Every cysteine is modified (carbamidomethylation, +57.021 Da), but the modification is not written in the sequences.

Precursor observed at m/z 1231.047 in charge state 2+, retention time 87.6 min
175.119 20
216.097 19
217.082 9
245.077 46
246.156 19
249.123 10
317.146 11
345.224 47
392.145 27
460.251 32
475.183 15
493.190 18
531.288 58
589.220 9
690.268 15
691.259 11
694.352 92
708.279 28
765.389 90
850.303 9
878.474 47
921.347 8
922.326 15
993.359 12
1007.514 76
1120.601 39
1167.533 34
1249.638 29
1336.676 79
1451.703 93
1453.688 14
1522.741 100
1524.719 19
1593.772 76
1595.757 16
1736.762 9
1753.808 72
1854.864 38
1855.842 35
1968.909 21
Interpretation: DEFTNTCAADSEIELAYADVAR (0.99)
Mods: only the fixed ones
Chemical formula: C103H157N27O41S
Matched intensity: 91%
Bond coverage: 20 of 21
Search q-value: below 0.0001
From protein: Chloride intracellular channel protein 5 (Clic5, Q8BXK9)
Position in protein: 225-246
Species: Mus musculus
Residues whose order the peaks leave open: D1-E2
Fragment matches:
175.119 20 (y1)
216.097 19 (internal TN)
217.082 9 (a2)
245.077 46 (b2)
246.156 19 (y2)
249.123 10 (internal FT)
317.146 11 (internal TNT)
345.224 47 (y3)
392.145 27 (b3)
460.251 32 (y4)
475.183 15 (b4-H2O)
493.190 18 (b4)
531.288 58 (y5)
589.220 9 (b5-H2O)
690.268 15 (b6-H2O)
691.259 11 (b6-NH3)
694.352 92 (y6)
708.279 28 (b6)
765.389 90 (y7)
850.303 9 (b7-H2O)
878.474 47 (y8)
921.347 8 (b8-H2O)
922.326 15 (b8-NH3)
993.359 12 (b9-NH3)
1007.514 76 (y9)
1120.601 39 (y10)
1167.533 34 (?)
1249.638 29 (y11)
1336.676 79 (y12)
1451.703 93 (y13)
1453.688 14 (?)
1522.741 100 (y14)
1524.719 19 (?)
1593.772 76 (y15)
1595.757 16 (?)
1736.762 9 (?)
1753.808 72 (y16)
1854.864 38 (y17)
1855.842 35 (?)
1968.909 21 (y18)

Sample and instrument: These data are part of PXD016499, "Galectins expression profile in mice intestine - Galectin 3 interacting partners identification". Sample from Mus musculus. Proteins were digested with trypsin. Precursor fragmentation: HCD.